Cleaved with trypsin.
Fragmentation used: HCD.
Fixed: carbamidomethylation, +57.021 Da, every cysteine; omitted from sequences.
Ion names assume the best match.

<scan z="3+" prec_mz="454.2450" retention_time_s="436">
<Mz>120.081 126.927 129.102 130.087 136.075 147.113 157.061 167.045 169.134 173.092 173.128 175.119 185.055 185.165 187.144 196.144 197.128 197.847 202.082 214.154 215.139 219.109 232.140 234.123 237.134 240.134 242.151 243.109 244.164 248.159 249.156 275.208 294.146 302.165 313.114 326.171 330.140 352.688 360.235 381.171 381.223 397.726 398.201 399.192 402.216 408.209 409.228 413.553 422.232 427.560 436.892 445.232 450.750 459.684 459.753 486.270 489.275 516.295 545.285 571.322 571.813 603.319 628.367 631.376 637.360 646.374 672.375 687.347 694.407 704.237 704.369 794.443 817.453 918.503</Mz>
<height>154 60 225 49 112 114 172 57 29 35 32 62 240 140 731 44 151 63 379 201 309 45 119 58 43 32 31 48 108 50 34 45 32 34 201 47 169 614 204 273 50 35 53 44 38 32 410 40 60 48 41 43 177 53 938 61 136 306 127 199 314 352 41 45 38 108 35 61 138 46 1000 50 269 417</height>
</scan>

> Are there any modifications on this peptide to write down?
The answer is no.

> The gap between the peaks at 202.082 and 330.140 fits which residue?
The gap is 128.058, which matches glutamine (Q), residue mass 128.059.

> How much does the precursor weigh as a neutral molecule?
1359.713 Da. Working: subtract the proton mass 1.00728 from the m/z, then multiply by 3.

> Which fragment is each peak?
704.37 y6, 459.75 y8(2+), 187.14 int(IT-CO), 352.69 y6(2+), 918.50 y8, 409.23 y7(2+), 202.08 b2, 603.32 y5, 571.81 y10-NH3(2+), 215.14 int(IT), 516.30 y9(2+), 817.45 y7, 185.06 b2-NH3, 360.24 y3, 214.15 int(QI-CO), 313.11 b3-NH3, 571.32 y10-H2O(2+), 450.75 y8-H2O(2+), 330.14 b3, 197.13 int(IT-H2O), 489.28 y4, 232.14 y2, 175.12 y1, 687.35 y6-NH3, 243.11 int(NQ), 302.17 y5(2+), 242.15 int(QI)

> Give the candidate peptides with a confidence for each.
SNQITITNEKGR
Confidence: 0.99

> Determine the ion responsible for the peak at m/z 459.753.
m/z: 459.753 | Ion: y8(2+) | Description: the last 8 residues (TITNEKGR), charge 2+

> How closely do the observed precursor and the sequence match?
With a calculated m/z of 454.2442, the error comes to +1.9 ppm.